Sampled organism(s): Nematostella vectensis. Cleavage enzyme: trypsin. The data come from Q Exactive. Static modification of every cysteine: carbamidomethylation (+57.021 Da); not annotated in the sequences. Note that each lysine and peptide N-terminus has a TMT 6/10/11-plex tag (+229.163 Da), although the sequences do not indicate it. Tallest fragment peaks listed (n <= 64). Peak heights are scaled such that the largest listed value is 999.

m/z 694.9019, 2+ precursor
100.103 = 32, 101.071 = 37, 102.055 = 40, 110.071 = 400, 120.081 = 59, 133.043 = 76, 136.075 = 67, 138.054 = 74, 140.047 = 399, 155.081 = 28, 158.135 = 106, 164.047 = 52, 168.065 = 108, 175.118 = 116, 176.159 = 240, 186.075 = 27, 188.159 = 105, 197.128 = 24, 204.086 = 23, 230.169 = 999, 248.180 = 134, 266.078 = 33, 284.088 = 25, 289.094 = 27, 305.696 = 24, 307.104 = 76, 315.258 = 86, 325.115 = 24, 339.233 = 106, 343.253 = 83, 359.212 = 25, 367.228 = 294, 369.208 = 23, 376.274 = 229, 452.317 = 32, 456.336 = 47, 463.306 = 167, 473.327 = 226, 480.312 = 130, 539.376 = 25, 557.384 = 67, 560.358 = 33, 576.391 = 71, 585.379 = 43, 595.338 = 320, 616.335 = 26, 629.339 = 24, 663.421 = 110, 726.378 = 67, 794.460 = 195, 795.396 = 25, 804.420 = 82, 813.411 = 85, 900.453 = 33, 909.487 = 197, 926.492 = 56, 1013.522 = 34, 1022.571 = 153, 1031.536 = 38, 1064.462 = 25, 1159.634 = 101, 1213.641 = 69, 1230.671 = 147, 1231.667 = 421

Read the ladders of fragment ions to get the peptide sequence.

A precursor at m/z 694.9019 with charge 2+ means a neutral mass of 1387.789 Da.

y series, read from the C-terminus, starting from water plus a proton (19.018):
y1 376.274: +357.256 = K(+229.16)
y2 463.306: +87.032 = S
y3 576.391: +113.085 = L/I
y4 663.421: +87.030 = S
y5 794.460: +131.039 = M
y6 909.487: +115.027 = D
y7 1022.571: +113.084 = L/I
Intact peptide (MH+) less the final y ion: 366.23 = H with the terminal +229.16

b series from the N-terminal end, starting value H+ (1.007):
b1 367.228: +366.221 = H with the terminal +229.16
b2 480.312: +113.084 = L/I
b3 595.338: +115.026 = D
b4 726.378: +131.040 = M
b5 813.411: +87.033 = S
b6 926.492: +113.081 = L/I
b7 1013.522: +87.030 = S
Remaining mass between the last b ion and MH+ - H2O: 357.26 = K(+229.16)

HIDMSISK is the matched peptide, and its calculated mass is 1387.790 Da. The ladders do not distinguish L from I.

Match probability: 99%
Interpreted peaks: {"y1": 376.274, "y2": 463.306, "y3": 576.391, "y4": 663.421, "y5": 794.460, "y6": 909.487, "y7": 1022.571, "b1": 367.228, "b2": 480.312, "b3": 595.338, "b4": 726.378, "b5": 813.411, "b6": 926.492, "b7": 1013.522, "b5-H2O": 795.396, "a1": 339.233, "a2": 452.317, "immonium H": 110.071, "cleaved tag": 230.169}